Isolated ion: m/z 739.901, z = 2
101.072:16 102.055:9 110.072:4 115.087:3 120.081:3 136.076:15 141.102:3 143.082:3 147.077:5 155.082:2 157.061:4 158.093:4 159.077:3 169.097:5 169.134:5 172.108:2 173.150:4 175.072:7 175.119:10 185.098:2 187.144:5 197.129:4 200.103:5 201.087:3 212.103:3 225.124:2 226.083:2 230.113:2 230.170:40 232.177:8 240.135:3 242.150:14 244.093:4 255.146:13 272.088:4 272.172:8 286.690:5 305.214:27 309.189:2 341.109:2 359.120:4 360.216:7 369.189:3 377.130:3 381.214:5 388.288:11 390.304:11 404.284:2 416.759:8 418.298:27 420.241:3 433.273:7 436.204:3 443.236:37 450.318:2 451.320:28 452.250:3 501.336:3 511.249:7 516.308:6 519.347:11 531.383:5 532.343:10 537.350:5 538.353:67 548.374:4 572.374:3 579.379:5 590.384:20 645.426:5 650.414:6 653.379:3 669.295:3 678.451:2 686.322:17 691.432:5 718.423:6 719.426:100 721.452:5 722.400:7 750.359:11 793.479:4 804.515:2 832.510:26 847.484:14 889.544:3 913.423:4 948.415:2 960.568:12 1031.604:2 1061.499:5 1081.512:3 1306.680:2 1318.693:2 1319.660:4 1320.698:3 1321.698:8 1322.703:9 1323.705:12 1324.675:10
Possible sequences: {"(tmtpro)-ILFDQDGNPR": "99%"}
Calculated monoisotopic mass: 1477.7850 Da
Explained intensity: 23%
Bond coverage: 7 of 9
Order taken from the database: Q5-D6, G7-N8
Matched peaks:
101.072 immonium Q
120.081 immonium F
158.093 y1-NH3
175.119 y1
255.146 y2-NH3
272.172 y2
305.214 intact tag
369.189 y3-NH3
390.304 a1
418.298 b1
443.236 y4
531.383 b2
669.295 y6-NH3
678.451 b3
686.322 y6
793.479 b4
948.415 y8
1061.499 y9
Likely interfering peptide: (tmtpro)-QVLSDLQENPAAAQK(tmtpro), charge 3, m/z 740.76; its peaks: y1 451.320, b2 532.343, y2 579.379, b3 645.426, y3 650.414, y4 721.452, b5 847.484, y6 889.544, b6 960.568

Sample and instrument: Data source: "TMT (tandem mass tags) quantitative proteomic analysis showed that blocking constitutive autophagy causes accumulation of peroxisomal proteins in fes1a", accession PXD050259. The sample analysed here came from Arabidopsis thaliana. Sample conditions: material: seedlings; medium: MS solid medium. The peptides come from proteins digested with trypsin. Which instrument and fragmentation? Q Exactive HF and HCD.